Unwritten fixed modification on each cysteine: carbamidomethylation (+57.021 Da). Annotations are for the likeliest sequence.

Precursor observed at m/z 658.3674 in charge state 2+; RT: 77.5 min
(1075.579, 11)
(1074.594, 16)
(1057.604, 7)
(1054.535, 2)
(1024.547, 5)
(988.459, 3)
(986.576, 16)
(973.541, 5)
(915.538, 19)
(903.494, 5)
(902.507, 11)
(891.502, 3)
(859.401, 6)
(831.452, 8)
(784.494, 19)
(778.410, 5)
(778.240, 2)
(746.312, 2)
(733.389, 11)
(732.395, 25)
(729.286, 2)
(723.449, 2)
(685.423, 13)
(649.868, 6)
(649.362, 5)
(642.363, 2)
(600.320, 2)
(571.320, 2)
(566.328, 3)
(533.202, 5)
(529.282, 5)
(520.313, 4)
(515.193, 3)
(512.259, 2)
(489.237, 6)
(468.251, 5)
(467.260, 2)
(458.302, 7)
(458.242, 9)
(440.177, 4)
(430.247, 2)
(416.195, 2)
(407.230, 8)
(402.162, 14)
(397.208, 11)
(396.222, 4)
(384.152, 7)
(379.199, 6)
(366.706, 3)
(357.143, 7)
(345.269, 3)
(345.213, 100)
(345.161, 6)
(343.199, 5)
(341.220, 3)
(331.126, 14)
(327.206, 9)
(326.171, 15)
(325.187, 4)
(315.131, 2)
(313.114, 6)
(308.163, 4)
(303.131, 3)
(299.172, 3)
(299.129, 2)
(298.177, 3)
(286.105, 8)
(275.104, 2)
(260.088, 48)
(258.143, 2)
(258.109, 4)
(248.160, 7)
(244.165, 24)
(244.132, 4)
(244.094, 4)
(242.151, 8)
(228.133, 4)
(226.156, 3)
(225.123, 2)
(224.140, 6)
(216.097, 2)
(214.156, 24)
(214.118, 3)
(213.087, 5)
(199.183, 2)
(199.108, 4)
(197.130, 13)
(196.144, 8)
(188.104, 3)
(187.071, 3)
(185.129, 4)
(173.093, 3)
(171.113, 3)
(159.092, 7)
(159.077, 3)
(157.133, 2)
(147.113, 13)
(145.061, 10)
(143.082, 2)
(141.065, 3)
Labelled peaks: 147.113 is y1 +K; 244.165 is y2 +P; 407.230 is y3 +Y; 520.313 is y4 +I; 732.395 is y6 +PD; 366.706 is y6++; 831.452 is y7 +V; 902.507 is y8 +A; 973.541 is y9 +A; 1074.594 is y10 +T; 242.151 is b2 +QL; 343.199 is b3 +T; 226.156 is y2-H2O; 529.282 is y10-NH3++; 224.140 is b2-H2O; 225.123 is b2-NH3; 325.187 is b3-H2O; 326.171 is b3-NH3; 396.222 is b4-H2O; 397.208 is b4-NH3; 467.260 is b5-H2O; 468.251 is b5-NH3; 566.328 is b6-H2O; 778.410 is b8-H2O; 891.502 is b9-H2O; 214.156 is a2; 649.362 is precursor-H2O++; 489.237 is int. PDIY; 649.868 is precursor-H2O++ isotope
Best match: QLTAAVPDIYPK [secure, 99%]
Modifications: none
Molecular formula: C61H98N14O18
Cleavages seen: 9 of 11
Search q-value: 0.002
From protein: 6-phosphogluconolactonase (RvY_18507-1, A0A1D1W620)
Location: 50-61
Taxon: Ramazzottius varieornatus
Precursor neutral mass: 1314.720 Da

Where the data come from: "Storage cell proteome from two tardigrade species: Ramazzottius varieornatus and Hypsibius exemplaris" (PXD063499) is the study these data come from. Species in the dataset: Ramazzottius varieornatus and Hypsibius exemplaris. Protease for the digest: trypsin. Spectra from Orbitrap Exploris 480, fragmentation method HCD.